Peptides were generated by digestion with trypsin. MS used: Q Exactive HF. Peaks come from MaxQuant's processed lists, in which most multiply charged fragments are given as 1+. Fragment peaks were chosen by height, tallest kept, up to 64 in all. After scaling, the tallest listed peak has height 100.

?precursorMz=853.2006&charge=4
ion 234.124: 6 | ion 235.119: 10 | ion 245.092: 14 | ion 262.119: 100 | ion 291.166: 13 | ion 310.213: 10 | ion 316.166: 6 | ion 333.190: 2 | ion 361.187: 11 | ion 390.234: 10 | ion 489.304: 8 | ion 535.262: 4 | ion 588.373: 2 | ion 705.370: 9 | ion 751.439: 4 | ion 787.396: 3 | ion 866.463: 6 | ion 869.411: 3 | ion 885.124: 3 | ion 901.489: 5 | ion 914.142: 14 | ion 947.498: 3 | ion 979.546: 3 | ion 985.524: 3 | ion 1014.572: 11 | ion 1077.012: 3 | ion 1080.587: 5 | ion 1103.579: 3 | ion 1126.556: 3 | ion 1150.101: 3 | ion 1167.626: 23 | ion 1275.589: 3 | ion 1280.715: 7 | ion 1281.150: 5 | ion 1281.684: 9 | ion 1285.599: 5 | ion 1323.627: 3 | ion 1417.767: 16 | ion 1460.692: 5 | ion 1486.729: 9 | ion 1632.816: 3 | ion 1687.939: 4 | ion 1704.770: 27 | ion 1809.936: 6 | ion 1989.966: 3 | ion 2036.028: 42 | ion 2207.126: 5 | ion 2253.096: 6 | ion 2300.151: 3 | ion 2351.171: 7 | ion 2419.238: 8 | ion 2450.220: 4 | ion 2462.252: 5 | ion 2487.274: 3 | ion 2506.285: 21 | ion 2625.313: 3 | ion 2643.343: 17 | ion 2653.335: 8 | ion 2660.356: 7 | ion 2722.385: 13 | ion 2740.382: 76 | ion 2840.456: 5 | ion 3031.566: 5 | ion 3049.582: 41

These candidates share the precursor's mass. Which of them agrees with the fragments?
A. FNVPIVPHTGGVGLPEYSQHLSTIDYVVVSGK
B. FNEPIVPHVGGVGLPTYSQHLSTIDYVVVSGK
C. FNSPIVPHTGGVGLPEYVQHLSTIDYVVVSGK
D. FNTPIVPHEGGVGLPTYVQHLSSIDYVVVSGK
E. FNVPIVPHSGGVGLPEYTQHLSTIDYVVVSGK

Final answer: E, FNVPIVPHSGGVGLPEYTQHLSTIDYVVVSGK. Match counts for b and y ions: 18 for A, 12 for B, 12 for C, 8 for D and 22 for E.

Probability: 99%
Peak assignments: a2 = 234.124, int PH = 235.119, b2-NH3 = 245.092, b2 = 262.119, y3 = 291.166, int VPI = 310.213, a3 = 333.190, b3 = 361.187, y4 = 390.234, y5 = 489.304, int PHSGGV = 535.262, y6 = 588.373, y7 = 751.439, y8 = 866.463, y26^3 = 914.142, y9 = 979.546, y10 = 1080.587, y20^2 = 1103.579, y11 = 1167.626, y12 = 1280.715, y13 = 1417.767, y16 = 1809.936, y18 = 2036.028, y23 = 2419.238, y24 = 2506.285, y25-H2O = 2625.313, y25 = 2643.343, y26-H2O = 2722.385, y26 = 2740.382, y29-H2O = 3031.566, y29 = 3049.582